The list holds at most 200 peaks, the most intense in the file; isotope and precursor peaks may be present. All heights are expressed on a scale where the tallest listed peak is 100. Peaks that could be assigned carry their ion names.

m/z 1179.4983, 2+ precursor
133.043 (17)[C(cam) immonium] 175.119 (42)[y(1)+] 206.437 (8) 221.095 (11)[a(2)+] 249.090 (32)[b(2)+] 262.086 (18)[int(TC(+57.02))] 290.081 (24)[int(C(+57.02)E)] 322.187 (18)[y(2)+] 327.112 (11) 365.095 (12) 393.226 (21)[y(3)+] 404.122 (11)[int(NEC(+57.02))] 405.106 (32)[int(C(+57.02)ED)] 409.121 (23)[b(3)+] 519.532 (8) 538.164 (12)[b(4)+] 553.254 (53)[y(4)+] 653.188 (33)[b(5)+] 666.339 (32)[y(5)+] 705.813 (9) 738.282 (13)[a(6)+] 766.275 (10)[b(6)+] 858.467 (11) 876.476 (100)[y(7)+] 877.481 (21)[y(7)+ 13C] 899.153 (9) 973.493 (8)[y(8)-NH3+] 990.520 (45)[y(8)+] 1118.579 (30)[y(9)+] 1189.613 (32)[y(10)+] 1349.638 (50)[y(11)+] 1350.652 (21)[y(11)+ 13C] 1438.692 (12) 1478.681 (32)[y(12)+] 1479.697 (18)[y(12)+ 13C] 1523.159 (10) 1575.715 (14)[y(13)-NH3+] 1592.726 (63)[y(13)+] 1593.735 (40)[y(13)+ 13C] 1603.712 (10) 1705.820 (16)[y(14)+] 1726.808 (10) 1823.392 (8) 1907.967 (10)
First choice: M(+15.99)TC(+57.02)EDINEC(+57.02)AQNPLLC(+57.02)AFR (99%)
Modified residues: oxidation on M1, carbamidomethylation on C3, carbamidomethylation on C9 and carbamidomethylation on C16
Calculated mass: 2356.9909 Da
Error: -3.7 ppm
Matched intensity: 87%
From protein: Fibrillin-1 (FBN1, P35555)
Residues: 2202-2220
Species: Homo sapiens

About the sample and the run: Material from Homo sapiens was analysed. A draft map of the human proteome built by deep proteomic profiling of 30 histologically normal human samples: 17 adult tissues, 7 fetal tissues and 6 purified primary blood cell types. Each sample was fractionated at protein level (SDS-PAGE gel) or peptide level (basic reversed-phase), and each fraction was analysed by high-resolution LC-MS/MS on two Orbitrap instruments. Experimental condition: clinical group: histologically normal; time: adult; material: heart; extract: basic reversed-phase peptide fractionation; method: basic reversed-phase fractionation, LTQ Orbitrap Elite; fraction: 22. Fragmentation | HCD.